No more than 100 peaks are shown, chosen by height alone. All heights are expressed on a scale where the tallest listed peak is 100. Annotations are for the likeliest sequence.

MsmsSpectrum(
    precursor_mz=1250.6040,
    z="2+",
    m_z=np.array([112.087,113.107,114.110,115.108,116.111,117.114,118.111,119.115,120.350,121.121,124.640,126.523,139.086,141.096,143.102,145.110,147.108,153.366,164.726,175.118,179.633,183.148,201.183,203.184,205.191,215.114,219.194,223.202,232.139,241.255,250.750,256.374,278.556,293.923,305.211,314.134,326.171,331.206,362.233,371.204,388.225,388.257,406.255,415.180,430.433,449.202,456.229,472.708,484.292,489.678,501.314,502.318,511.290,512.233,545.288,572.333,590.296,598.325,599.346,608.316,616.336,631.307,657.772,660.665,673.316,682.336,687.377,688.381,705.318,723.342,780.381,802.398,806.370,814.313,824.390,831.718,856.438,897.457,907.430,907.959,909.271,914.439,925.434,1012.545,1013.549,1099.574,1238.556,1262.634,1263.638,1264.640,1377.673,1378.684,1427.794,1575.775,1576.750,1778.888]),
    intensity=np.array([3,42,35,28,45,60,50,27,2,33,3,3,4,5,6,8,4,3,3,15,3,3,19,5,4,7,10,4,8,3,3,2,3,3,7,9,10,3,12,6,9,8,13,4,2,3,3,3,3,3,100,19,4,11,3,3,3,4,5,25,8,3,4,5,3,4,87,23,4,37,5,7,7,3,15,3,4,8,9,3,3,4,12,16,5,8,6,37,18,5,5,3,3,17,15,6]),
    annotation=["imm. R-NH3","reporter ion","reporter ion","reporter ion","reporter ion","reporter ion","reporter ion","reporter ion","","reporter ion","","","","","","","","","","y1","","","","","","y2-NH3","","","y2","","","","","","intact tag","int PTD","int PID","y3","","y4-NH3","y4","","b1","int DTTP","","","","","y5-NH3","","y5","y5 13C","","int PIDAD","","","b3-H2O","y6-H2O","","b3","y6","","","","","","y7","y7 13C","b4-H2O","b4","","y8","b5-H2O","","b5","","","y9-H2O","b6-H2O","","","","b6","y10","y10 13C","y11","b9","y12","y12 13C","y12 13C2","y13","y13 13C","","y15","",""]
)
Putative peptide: [+304.2054]-TSDDTTPTDYSPIDADLGVGR (confident)
Chemical formula: C98[13C]7H166N27[15N]O42
Precursor error: +0.6 ppm
Explained intensity: 81%
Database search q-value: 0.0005
From protein: Plastid lipid-associated protein/fibrillin conserved domain-containing protein (PHATRDRAFT_49943, B7GCE0)
Taxon: Phaeodactylum tricornutum
Stretches of unproven order: S2-D3, P7-T8, P12-I13

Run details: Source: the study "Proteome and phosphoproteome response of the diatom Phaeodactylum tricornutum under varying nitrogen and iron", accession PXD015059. The analysed material came from Phaeodactylum tricornutum. Sample details: material: cells. enzyme=trypsin. The experiment used LTQ Orbitrap Velos as its mass spectrometer.